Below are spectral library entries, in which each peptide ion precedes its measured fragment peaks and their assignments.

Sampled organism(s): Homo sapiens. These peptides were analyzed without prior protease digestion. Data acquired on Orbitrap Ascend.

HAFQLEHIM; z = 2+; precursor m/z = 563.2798
```
110.071 (33) imm H
120.081 (14) imm F
127.087 (3)
129.102 (11)
133.032 (4)
136.062 (5)
136.076 (13)
150.058 (11) y1
159.113 (5)
173.093 (3)
181.109 (6) a2
182.081 (6)
204.138 (4)
209.103 (15) b2
217.134 (7)
221.096 (3)
229.119 (3)
245.129 (3)
251.152 (9)
376.224 (12)
400.202 (3) y3
409.119 (6)
409.624 (13)
453.072 (4)
474.763 (4)
503.227 (5)
583.182 (4)
597.315 (3) b5
609.199 (3)
621.334 (3)
646.155 (4)
677.328 (15)
726.356 (29) b6
748.402 (5)
749.429 (16)
754.426 (7)
761.403 (5)
768.406 (4)
776.394 (19)
790.244 (26)
817.237 (10)
823.413 (3)
834.261 (12)
835.418 (13) a7
863.415 (71) b7
864.431 (7)
865.448 (3)
867.517 (6)
871.302 (22)
889.314 (100)
905.437 (34)
910.302 (4)
917.458 (9) y7
965.555 (9)
976.477 (6)
976.500 (13) b8
993.486 (4)
993.553 (9)
996.553 (11)
1037.392 (15)
1081.379 (8)
1124.647 (60)
1125.416 (6)
1125.546 (39) precursor
```
Certainty: very strong

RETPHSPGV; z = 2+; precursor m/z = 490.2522
```
110.071 (2) imm H
129.102 (2)
136.076 (1)
155.082 (6) int. PG
157.097 (2) y2-H2O
173.092 (2)
175.108 (2) y2
185.092 (2) int. SP
224.103 (1) int. SPG-H2O
235.119 (3) int. PH
242.114 (2) int. SPG
272.161 (56) y3
286.150 (2) b2
331.672 (1)
339.669 (2)
341.181 (1) y4-H2O
359.192 (11) y4
380.198 (3)
387.199 (6) b3
388.196 (2)
394.197 (2) b7-H2O 2+
401.983 (1)
440.225 (2)
459.232 (1)
466.242 (2) b4-H2O
472.240 (1)
481.788 (1)
593.313 (18) a5
621.311 (39) b5
639.321 (1)
662.336 (1)
663.320 (3)
664.353 (2)
678.333 (8)
680.348 (19) a6
690.333 (19) b6-H2O
708.343 (80) b6
805.395 (8) b7
844.409 (4) b8-H2O
862.417 (13) b8
880.428 (5)
933.496 (1)
944.470 (3)
961.485 (87)
979.497 (100) precursor
1151.575 (2)
```
Certainty: very strong